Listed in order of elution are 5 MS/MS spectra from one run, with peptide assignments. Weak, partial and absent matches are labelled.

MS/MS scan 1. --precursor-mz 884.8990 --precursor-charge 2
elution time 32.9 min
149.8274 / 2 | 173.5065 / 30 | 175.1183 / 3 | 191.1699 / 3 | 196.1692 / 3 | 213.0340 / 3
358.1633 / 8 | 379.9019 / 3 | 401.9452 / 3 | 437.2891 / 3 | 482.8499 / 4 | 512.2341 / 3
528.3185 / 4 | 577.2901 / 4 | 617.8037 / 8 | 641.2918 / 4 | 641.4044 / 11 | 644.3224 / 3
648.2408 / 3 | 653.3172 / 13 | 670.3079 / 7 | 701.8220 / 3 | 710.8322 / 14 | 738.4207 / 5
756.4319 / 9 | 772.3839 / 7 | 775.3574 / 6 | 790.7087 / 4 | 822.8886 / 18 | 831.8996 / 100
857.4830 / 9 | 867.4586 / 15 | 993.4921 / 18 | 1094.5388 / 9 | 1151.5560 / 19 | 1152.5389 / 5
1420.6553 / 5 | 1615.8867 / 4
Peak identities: nothing assigned
Peptide candidates: none found

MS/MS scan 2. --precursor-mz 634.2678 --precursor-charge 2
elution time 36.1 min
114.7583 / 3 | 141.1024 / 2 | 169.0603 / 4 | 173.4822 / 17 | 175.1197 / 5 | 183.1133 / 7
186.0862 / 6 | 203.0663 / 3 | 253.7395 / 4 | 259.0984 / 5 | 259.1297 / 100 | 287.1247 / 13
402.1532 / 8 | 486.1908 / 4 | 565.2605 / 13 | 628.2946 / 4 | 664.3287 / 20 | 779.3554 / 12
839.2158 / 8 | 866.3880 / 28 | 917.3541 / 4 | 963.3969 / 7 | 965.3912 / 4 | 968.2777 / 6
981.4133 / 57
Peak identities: nothing assigned
Peptide candidates: none found

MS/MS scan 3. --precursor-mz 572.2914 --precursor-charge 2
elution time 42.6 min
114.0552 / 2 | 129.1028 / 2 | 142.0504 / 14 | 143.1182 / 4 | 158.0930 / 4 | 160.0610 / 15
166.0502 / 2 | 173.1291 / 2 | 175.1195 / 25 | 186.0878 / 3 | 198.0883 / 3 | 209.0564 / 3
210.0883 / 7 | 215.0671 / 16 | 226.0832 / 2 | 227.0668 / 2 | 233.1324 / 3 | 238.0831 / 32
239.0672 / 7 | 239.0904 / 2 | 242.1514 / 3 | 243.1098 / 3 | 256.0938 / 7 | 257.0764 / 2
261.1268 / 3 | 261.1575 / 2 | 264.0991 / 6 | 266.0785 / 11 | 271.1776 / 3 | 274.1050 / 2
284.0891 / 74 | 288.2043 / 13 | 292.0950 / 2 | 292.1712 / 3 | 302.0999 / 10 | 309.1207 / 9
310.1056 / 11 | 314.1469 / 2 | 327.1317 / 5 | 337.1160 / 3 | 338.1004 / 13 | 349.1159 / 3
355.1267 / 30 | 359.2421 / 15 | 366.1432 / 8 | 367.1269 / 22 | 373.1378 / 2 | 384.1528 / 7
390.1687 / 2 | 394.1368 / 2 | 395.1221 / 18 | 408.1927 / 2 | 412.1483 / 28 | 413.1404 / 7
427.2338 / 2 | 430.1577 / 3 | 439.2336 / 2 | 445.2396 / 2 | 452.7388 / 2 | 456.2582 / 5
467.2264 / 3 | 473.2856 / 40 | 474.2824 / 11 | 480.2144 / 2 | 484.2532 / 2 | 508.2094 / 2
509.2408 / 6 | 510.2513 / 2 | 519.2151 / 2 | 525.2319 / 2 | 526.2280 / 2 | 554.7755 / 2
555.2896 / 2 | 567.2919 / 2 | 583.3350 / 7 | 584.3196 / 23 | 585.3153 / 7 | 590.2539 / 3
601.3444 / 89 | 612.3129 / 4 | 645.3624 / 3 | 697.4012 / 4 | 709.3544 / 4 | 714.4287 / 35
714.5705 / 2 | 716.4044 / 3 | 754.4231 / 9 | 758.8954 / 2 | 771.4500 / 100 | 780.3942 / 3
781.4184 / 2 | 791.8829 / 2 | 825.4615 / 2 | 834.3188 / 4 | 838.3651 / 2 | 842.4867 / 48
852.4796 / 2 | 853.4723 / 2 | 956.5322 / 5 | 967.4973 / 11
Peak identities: nothing assigned
Peptide candidates: unknown

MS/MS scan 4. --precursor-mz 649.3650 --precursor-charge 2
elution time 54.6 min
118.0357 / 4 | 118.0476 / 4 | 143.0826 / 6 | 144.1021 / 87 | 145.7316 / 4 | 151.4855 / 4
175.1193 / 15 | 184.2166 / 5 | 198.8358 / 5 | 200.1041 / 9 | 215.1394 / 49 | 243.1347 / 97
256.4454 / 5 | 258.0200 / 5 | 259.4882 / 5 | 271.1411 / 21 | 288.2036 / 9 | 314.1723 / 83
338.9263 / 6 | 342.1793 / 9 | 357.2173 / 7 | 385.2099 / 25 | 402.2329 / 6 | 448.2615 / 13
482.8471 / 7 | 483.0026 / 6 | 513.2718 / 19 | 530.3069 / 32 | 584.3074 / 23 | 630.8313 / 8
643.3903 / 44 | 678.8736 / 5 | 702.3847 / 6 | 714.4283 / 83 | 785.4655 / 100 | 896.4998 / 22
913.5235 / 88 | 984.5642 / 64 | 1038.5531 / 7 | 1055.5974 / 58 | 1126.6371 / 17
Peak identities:
* 175.1193 = y1 +R
* 288.2036 = y2 +L
* 984.5642 = y9
* 1055.5974 = y10 +A
* 243.1347 = b2 +IE
* 314.1723 = b3 +A
* 584.3074 = y11-17^2+
* 215.1394 = a2
Peptide candidates:
* IEAKVNSGPNLR (confidence 65%)

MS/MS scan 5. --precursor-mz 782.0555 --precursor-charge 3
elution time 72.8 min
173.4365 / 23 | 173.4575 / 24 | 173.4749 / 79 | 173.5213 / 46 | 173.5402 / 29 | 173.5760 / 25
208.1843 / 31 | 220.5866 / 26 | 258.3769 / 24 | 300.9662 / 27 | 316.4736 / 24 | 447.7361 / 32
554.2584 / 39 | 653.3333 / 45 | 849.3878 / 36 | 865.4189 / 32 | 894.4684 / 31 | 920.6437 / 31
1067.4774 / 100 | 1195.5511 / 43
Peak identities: nothing assigned
Peptide candidates: unknown

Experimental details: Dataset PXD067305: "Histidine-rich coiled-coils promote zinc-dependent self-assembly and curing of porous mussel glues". The sample is from Mytilus edulis. The digesting enzyme was trypsin. Instrument: Orbitrap Fusion.